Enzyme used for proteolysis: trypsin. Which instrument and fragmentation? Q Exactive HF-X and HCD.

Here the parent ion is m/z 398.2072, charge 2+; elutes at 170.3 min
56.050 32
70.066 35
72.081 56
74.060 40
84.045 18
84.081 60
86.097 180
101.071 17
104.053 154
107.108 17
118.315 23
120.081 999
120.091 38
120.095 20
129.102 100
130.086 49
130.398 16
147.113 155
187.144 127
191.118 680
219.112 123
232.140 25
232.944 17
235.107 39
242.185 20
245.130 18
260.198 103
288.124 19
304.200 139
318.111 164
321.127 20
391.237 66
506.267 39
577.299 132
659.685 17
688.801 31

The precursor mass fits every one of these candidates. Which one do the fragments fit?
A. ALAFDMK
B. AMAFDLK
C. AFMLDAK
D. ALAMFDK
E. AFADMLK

E

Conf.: secure, 99%
Identified fragments:
  84.081 K-NH3 immonium
  86.097 L/I immonium
  104.053 M immonium
  120.081 F immonium
  129.102 y1-H2O
  130.086 y1-NH3
  147.113 y1
  191.118 a2
  219.112 b2
  242.185 y2-H2O
  245.130 int. ML
  260.198 y2
  318.111 int. ADM
  391.237 y3
  506.267 y4
  577.299 y5